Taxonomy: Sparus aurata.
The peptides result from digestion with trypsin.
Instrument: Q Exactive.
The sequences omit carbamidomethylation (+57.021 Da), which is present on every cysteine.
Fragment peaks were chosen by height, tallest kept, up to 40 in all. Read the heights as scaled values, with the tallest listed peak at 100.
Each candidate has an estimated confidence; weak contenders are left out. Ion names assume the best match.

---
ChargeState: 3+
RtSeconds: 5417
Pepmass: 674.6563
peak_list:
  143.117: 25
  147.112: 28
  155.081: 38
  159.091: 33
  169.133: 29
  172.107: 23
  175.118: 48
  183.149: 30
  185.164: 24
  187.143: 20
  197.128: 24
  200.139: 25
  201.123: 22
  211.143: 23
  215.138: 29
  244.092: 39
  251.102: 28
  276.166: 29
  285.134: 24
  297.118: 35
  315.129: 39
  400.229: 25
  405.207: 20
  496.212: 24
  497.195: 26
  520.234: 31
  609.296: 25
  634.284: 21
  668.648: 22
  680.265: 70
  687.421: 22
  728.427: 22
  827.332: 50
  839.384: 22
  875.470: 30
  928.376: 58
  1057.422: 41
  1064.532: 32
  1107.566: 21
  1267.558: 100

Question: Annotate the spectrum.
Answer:
y1: 175.118
y2: 276.166
y3: 405.207
y4: 520.234
y5: 680.265
y6: 827.332
y7: 928.376
y8: 1057.422
y10: 1267.558
y10^2: 634.284
b3-NH3: 297.118
b5-H2O: 496.212
b5-NH3: 497.195
b6-H2O: 609.296
a2: 172.107
precursor-H2O^3: 668.648
internal PL-CO: 183.149
internal PL: 211.143
internal NE: 244.092
internal ANE: 315.129

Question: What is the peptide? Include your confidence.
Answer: QANEALKPLETFCDETR - very strong

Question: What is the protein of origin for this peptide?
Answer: Leucine--tRNA ligase, cytoplasmic (LARS1, A0A671UWT6), residues 552 to 568.

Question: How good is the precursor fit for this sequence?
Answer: Since the calculated m/z is 674.6581, the error works out to -2.6 ppm.

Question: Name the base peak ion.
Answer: It is y10 at m/z 1267.558: the last 10 residues (PLETFCDETR), charge 1+.